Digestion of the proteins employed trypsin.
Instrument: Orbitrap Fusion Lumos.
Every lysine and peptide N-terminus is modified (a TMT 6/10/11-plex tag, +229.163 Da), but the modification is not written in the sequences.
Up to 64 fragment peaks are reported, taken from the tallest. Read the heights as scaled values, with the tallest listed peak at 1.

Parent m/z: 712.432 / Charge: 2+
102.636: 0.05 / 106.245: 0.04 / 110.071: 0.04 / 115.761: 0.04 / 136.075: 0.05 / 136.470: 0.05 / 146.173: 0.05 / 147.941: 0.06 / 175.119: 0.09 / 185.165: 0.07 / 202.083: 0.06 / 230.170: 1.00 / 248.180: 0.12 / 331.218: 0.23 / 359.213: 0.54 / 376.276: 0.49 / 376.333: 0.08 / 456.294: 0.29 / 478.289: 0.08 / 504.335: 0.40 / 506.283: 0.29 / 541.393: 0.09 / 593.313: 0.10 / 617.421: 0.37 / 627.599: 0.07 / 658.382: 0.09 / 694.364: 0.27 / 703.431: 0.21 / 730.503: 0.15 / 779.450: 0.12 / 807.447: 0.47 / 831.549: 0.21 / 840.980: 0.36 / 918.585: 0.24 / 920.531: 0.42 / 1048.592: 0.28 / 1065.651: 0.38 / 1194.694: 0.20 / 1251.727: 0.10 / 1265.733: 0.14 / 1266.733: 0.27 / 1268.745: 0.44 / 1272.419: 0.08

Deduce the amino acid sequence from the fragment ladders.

The precursor appears at m/z 712.432 with charge 2+; its neutral mass is 1422.849 Da.

y ladder from the C-terminus, baseline water + proton = 19.018:
y1 376.276: +357.258 = K(+229.16)
y2 504.335: +128.059 = Q
y3 617.421: +113.086 = L/I
y4 730.503: +113.082 = L/I
y5 831.549: +101.046 = T
y6 918.585: +87.036 = S
y7 1065.651: +147.066 = F
Delta mass, final y ion to intact peptide (MH+): 358.21 = E with the terminal +229.16

b ions in order from the N-terminus, measured from a proton (1.007):
b1 359.213: +358.206 = E with the terminal +229.16
b2 506.283: +147.070 = F
b3 593.313: +87.030 = S
b4 694.364: +101.051 = T
b5 807.447: +113.083 = L/I
b6 920.531: +113.084 = L/I
b7 1048.592: +128.061 = Q
From the last b ion to the whole peptide (MH+, less water): 357.25 = K(+229.16)

Sequence matched: EFSTLLQK (theoretical mass 1422.849 Da). These steps cannot tell L from I.

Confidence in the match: 99%
Annotation:
376.28 → y_1 +K
504.34 → y_2 +Q
617.42 → y_3 +L
730.50 → y_4 +L
831.55 → y_5 +T
918.59 → y_6 +S
1065.65 → y_7 +F
359.21 → b_1 +E
506.28 → b_2 +F
593.31 → b_3 +S
694.36 → b_4 +T
807.45 → b_5 +L
920.53 → b_6 +L
1048.59 → b_7 +Q
331.22 → a_1
478.29 → a_2
779.45 → a_5
703.43 → p-18^2
230.17 → cleaved tag